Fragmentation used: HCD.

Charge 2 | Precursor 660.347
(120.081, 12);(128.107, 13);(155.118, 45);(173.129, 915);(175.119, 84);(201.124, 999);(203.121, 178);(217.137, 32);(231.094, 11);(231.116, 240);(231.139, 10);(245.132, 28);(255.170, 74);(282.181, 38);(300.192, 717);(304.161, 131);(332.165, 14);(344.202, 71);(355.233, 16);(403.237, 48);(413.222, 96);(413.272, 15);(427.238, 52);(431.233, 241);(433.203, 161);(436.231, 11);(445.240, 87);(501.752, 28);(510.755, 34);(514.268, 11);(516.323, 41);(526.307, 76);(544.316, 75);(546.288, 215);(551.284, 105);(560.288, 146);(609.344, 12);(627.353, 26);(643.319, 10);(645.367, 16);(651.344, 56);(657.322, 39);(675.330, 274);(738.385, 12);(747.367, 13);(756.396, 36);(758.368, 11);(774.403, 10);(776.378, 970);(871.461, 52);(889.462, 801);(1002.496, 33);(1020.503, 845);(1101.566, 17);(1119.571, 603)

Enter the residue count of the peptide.
11 residues long.

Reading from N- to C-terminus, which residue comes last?
The residue is arginine (R).

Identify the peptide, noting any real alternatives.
{"SIVMLTELEER": "99%"}

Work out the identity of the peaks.
y1 175.119
y2 304.161
y3 433.203
y4 546.288
y5 675.330
y6 776.378
y7 889.462
y8 1020.503
y8(2+) 510.755
y9 1119.571
y9(2+) 560.288
b2 201.124
b3 300.192
b4 431.233
b5 544.316
b6 645.367
b7 774.403
y5-H2O 657.322
y6-H2O 758.368
y7-H2O(2+) 436.231
y8-H2O 1002.496
y8-H2O(2+) 501.752
y9-H2O 1101.566
y9-H2O(2+) 551.284
b3-H2O 282.181
b4-H2O 413.222
b5-H2O 526.307
b6-H2O 627.353
b7-H2O 756.396
a2 173.129
a4 403.237
a5 516.323
parent-H2O(2+) 651.344
internal-VM-CO 203.121
internal-ML-CO 217.137
internal-VM 231.116
internal-ML 245.132
internal-IVM 344.202

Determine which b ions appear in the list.
b2, b3, b4, b5, b6 and b7.

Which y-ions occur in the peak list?
y1, y2, y3, y4, y5, y6, y7, y8 and y9.